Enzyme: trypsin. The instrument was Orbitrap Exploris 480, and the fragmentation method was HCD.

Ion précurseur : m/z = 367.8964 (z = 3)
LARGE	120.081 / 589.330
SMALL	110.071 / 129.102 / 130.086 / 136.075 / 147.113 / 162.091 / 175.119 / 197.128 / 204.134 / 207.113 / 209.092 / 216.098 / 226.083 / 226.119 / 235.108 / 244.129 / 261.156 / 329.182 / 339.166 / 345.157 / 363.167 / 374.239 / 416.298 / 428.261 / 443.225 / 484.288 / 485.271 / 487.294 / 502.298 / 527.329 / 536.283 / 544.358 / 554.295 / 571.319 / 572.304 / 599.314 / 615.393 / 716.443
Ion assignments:
y1-H2O 129.102
y1-NH3 130.086
y1 147.113
y3 416.298
b5 487.294
y4-NH3 527.329
y4 544.358
y5 615.393
y6 716.443
Best match: KGSLTAQLRK (0.90)
Molecular formula: C47H88N16O14
Monoisotopic mass: 1100.6666 Da
Intensity explained: 10%
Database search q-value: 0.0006
Measured neutral mass: 1100.667 Da
Stretches of unproven order: K1-L4, L8-R9